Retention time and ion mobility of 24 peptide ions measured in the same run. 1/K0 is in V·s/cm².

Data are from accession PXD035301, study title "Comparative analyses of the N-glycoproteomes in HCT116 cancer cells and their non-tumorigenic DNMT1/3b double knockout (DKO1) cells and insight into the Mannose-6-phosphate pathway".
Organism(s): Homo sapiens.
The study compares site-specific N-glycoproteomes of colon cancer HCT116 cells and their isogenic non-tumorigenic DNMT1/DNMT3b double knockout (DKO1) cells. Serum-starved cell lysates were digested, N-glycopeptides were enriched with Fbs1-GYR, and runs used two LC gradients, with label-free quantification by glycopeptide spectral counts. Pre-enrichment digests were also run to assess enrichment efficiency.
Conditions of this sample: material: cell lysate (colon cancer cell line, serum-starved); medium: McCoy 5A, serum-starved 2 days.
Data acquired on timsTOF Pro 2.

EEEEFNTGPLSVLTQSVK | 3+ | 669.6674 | 44.7 min | 0.918
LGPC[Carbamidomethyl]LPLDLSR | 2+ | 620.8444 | 37.4 min | 0.947
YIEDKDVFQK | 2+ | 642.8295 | 17.1 min | 0.971
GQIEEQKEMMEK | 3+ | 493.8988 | 11.7 min | 0.771
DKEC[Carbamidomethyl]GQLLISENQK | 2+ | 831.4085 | 17.4 min | 1.060
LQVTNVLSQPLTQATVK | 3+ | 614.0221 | 37.5 min | 0.902
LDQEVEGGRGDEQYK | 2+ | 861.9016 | 11.3 min | 1.106
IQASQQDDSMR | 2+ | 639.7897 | 9.0 min | 0.946
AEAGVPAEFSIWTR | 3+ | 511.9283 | 39.8 min | 0.802
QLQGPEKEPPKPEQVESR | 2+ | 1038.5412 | 13.3 min | 1.181
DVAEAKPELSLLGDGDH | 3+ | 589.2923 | 32.1 min | 0.895
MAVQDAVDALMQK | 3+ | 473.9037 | 39.9 min | 0.769
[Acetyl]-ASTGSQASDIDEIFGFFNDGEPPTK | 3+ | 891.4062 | 51.8 min | 1.099
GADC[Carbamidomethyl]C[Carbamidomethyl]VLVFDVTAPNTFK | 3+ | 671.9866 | 43.5 min | 0.931
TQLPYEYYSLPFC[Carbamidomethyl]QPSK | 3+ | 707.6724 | 42.3 min | 0.968
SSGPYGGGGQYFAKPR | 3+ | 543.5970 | 16.6 min | 0.895
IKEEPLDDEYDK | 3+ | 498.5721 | 16.1 min | 0.768
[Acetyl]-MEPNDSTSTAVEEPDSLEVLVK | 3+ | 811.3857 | 46.0 min | 1.057
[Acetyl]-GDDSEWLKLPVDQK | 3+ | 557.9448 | 39.5 min | 0.797
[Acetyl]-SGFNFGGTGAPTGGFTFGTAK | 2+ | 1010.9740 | 46.8 min | 1.199
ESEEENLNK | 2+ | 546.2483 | 6.1 min | 0.853
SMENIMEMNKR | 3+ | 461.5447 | 19.6 min | 0.779
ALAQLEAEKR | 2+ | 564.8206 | 11.4 min | 0.929
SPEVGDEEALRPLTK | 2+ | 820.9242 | 22.9 min | 1.106